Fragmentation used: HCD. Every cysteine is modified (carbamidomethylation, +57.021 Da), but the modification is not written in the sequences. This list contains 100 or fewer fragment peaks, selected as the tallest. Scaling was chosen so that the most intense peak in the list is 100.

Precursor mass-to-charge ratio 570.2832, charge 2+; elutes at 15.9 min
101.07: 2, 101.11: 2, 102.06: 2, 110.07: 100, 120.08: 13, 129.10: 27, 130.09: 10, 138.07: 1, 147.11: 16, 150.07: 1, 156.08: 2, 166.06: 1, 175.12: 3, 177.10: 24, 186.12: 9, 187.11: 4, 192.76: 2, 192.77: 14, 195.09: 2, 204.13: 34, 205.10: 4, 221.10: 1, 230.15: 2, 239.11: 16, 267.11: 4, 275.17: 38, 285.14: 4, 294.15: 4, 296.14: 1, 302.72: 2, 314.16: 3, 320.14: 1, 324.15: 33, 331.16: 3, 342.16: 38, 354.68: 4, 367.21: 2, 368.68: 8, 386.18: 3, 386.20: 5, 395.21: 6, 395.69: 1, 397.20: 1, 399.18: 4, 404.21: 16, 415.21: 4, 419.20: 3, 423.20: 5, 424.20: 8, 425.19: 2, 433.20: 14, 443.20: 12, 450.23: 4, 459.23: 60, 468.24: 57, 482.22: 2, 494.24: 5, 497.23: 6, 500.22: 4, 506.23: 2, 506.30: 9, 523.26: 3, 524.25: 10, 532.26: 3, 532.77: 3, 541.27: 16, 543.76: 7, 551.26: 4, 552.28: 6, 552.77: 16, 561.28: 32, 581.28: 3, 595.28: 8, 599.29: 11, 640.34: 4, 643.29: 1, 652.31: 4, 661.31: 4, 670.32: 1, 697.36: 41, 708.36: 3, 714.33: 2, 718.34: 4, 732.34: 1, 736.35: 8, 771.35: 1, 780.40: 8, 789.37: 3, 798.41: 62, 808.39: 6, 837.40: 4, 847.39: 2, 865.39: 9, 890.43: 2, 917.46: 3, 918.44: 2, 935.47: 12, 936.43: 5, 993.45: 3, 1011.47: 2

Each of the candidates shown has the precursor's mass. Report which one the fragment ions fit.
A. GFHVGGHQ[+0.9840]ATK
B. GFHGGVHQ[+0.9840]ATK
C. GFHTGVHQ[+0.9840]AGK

Candidate C: GFHTGVHQ[+0.9840]AGK. Matched b and y ions per candidate: 8 for A, 9 for B and 22 for C.

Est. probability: 99%
Interpreted peaks:
147.11	y1
204.13	y2
275.17	y3
404.21	y4
541.27	y5
640.34	y6
697.36	y7
798.41	y8
935.47	y9
468.24	y9++
205.10	b2
342.16	b3
443.20	b4
500.22	b5
599.29	b6
736.35	b7
368.68	b7++
865.39	b8
433.20	b8++
936.43	b9
993.45	b10
497.23	b10++
129.10	y1-H2O
130.09	y1-NH3
186.12	y2-H2O
187.11	y2-NH3
386.20	y4-H2O
524.25	y5-NH3
780.40	y8-H2O
917.46	y9-H2O
459.23	y9-H2O++
532.77	y10-H2O++
324.15	b3-H2O
425.19	b4-H2O
482.22	b5-H2O
581.28	b6-H2O
718.34	b7-H2O
847.39	b8-H2O
424.20	b8-H2O++
177.10	a2
314.16	a3
415.21	a4
708.36	a7
837.40	a8
561.28	precursor-H2O++
221.10	HT-H2O internal
239.11	HT internal
267.11	HQ[+0.9840] internal
285.14	FH internal
296.14	HTG internal
395.21	HTGV internal
423.20	GVHQ[+0.9840] internal
101.11	Imm-K
110.07	Imm-H
120.08	Imm-F